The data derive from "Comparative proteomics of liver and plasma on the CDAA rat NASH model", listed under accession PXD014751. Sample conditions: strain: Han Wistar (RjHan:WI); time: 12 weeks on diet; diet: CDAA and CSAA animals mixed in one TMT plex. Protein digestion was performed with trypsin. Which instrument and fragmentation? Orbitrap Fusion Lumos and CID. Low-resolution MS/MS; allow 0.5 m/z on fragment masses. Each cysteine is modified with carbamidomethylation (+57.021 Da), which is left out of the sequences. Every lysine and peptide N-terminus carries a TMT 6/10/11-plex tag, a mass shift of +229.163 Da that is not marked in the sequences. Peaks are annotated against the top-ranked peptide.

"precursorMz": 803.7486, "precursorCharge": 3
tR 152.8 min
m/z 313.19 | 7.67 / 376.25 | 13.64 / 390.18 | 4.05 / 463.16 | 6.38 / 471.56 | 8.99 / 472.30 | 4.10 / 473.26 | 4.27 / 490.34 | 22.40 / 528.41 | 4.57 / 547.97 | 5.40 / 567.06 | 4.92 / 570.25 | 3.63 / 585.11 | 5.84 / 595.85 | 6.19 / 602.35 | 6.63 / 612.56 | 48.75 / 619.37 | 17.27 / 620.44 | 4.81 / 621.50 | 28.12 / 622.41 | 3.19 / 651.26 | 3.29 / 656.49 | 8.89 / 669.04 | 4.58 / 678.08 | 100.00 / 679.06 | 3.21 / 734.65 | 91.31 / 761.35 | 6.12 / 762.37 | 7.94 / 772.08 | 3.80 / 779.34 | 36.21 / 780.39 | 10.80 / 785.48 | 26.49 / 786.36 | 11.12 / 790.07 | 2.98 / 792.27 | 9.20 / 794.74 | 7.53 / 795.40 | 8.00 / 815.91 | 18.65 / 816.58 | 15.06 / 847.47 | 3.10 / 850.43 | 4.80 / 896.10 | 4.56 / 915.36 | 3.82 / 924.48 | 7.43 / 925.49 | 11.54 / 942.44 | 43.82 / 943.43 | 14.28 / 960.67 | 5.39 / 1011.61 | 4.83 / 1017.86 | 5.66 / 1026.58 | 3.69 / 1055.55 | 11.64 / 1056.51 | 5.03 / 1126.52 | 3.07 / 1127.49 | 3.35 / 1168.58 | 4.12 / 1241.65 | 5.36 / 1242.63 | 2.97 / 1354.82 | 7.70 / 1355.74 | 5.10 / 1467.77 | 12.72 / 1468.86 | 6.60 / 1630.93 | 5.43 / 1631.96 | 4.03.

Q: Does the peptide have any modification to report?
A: Modifications to report: none.

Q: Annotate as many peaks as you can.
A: 376.25 is y1, 390.18 is y4^2, 471.56 is y5^2 or b3, 473.26 is y2-NH3, 490.34 is y2, 547.97 is b9-H2O^2, 602.35 is y3-NH3, 612.56 is b10-H2O^2, 619.37 is y3, 620.44 is y3 M+1, 621.50 is b10^2, 656.49 is b5, 669.04 is b11-H2O^2, 678.08 is b11^2, 734.65 is b12^2, 761.35 is y4-H2O, 762.37 is y4-NH3, 779.34 is y4, 780.39 is y4 M+1, 785.48 is b6, 786.36 is b6 M+1, 815.91 is b13^2, 896.10 is b14^2, 924.48 is y5-H2O, 925.49 is y5-NH3, 942.44 is y5, 943.43 is y5 M+1, 960.67 is b15^2, 1011.61 is b8, 1055.55 is y6, 1056.51 is y6 M+1, 1168.58 is y7, 1241.65 is b10, 1242.63 is b10 M+1, 1354.82 is b11, 1355.74 is b11 M+1, 1467.77 is b12, 1468.86 is b12 M+1, 1630.93 is b13, 1631.96 is b13 M+1

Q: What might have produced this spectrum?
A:
1) VAAGQEPETELLYCENK (prob. 99%)

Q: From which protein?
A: Adenosine 5'-monophosphoramidase HINT3 (Hint3, Q8K3P7), residues 46 to 62.

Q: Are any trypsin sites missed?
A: Zero.